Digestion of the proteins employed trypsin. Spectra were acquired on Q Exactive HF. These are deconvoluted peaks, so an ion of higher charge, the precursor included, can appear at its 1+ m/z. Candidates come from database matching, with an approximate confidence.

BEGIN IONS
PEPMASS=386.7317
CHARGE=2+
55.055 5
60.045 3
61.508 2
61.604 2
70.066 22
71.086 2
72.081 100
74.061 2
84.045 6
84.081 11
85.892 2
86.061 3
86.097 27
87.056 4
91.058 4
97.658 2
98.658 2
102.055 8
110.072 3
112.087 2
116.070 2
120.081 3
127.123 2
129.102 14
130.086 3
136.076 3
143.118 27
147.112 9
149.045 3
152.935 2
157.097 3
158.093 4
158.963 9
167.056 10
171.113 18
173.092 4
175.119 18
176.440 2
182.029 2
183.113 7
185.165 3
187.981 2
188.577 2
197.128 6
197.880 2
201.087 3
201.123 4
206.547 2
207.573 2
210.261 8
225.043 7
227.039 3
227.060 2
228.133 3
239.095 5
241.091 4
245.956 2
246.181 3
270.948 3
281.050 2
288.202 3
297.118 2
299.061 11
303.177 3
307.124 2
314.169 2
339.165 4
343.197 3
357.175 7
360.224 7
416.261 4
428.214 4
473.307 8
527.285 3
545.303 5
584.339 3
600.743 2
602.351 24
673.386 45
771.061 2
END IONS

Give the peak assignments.
- y1, 147.112
- y2, 246.181
- y3, 360.224
- y4, 473.307
- y5, 602.351
- y6, 673.386
- b2, 171.113
- b5, 527.285
- y1-H2O, 129.102
- y1-NH3, 130.086
- y3-NH3, 343.197
- y5-H2O, 584.339
- a2, 143.118
- AE-CO internal, 173.092
- AE internal, 201.087
- LN internal, 228.133
- AEL internal, 314.169
- ELN-H2O internal, 339.165
- ELN internal, 357.175
- AELN internal, 428.214
- immonium V, 72.081
- immonium E-H2O, 84.045
- immonium K-NH3, 84.081
- immonium L/I, 86.097
- immonium N, 87.056
- immonium E, 102.055

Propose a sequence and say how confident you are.
#1 VAELNVK | confident